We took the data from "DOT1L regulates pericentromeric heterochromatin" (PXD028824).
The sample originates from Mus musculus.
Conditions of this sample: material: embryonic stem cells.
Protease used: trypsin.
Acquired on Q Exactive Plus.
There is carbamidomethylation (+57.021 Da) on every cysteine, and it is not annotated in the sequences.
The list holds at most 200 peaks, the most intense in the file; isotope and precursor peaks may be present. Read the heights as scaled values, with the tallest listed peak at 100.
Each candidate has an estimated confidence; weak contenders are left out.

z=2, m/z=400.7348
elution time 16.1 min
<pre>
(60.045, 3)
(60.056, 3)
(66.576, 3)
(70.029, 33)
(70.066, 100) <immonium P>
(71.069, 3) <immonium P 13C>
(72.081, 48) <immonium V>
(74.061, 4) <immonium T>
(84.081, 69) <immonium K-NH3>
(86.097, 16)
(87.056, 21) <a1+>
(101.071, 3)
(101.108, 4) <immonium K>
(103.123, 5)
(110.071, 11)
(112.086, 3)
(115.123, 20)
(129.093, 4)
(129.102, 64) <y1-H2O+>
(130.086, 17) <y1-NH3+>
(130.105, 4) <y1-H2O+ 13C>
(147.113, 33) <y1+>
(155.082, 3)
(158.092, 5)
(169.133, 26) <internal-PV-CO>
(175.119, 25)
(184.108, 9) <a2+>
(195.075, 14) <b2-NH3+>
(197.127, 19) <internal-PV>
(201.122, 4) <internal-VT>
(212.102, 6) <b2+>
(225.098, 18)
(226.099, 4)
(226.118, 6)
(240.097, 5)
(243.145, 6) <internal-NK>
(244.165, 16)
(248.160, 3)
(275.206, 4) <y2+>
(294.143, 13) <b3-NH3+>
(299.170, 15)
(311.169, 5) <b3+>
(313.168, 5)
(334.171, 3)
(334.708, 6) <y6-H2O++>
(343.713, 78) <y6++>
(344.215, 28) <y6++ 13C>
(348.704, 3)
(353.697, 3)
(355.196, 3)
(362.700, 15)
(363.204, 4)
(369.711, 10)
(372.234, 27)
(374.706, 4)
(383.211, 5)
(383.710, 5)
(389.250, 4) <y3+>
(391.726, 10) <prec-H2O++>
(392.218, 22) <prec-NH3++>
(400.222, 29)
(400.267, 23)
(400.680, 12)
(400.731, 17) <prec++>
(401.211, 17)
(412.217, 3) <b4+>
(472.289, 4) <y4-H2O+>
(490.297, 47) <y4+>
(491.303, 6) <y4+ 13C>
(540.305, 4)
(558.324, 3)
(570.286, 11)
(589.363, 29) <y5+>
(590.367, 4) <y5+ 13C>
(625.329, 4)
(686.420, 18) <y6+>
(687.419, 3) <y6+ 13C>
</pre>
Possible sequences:
- NPVTNKK - 99%
Formula: C34H61N11O11
Theoretical neutral mass: 799.4552 Da
Precursor error: -0.2 ppm
Intensity explained: 66%
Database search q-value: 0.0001
Neutral mass: 799.455 Da
Order taken from the database: none